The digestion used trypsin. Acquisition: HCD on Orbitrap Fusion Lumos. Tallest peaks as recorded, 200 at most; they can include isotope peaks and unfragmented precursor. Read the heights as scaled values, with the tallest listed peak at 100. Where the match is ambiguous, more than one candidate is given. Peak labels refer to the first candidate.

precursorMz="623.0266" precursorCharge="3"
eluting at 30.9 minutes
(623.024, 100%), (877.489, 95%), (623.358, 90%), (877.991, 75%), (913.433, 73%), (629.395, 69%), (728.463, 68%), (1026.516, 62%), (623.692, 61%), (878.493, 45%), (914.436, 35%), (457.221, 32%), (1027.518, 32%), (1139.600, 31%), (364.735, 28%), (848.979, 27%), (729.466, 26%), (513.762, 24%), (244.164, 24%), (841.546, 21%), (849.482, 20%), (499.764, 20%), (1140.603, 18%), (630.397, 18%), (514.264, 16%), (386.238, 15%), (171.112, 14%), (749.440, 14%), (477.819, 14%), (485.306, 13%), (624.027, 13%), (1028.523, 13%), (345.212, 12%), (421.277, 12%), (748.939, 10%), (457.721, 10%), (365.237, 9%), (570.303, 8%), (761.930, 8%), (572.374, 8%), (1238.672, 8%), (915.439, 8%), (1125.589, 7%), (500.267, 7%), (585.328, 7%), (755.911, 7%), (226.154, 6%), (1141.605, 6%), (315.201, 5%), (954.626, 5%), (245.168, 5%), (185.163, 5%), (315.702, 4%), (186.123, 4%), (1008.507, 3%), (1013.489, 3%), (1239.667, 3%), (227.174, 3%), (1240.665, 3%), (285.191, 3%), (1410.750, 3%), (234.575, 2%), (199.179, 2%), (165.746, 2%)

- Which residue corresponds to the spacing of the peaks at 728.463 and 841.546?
  Observed difference: 113.083. Matching residue: leucine or isoleucine (L/I). Residue mass: 113.084.

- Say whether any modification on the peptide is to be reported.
  No, none.

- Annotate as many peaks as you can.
  244.16 → y(2) +PK
345.21 → y(3) +T
572.37 → y(5) +KV
629.40 → y(6) +G
315.20 → y(6)++
728.46 → y(7) +V
364.74 → y(7)++
841.55 → y(8) +L
421.28 → y(8)++
954.63 → y(9) +I
477.82 → y(9)++
748.94 → y(14)++
848.98 → y(16)++ +AE
877.49 → y(17)++ +G
585.33 → y(17)+++
171.11 → b(2) +IG
913.43 → b(9)
457.22 → b(9)++
1026.52 → b(10) +I
513.76 → b(10)++
1139.60 → b(11) +L
570.30 → b(11)++
1238.67 → b(12) +V
761.93 → b(15)++ +GKV
226.15 → y(2)-H2O
1008.51 → b(10)-H2O
623.02 → parent+++
186.12 → internal GK
199.18 → internal IL-CO
227.17 → internal IL
285.19 → internal VGK
386.24 → internal GKVT
245.17 → y(2) isotope
365.24 → y(7)++ isotope
457.72 → b(9)++ isotope
514.26 → b(10)++ isotope
623.36 → parent+++ isotope
623.69 → parent+++ 2nd isotope
624.03 → parent+++ 3rd isotope
630.40 → y(6) isotope
729.47 → y(7) isotope
749.44 → y(14)++ isotope
849.48 → y(16)++ isotope
877.99 → y(17)++ isotope
878.49 → y(17)++ 2nd isotope
914.44 → b(9) isotope
915.44 → b(9) 2nd isotope
1027.52 → b(10) isotope
1028.52 → b(10) 2nd isotope
1140.60 → b(11) isotope
1141.61 → b(11) 2nd isotope
1239.67 → b(12) isotope
1240.67 → b(12) 2nd isotope

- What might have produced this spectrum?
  {"IGAEVRDGDILVGKVTPK": "very strong"}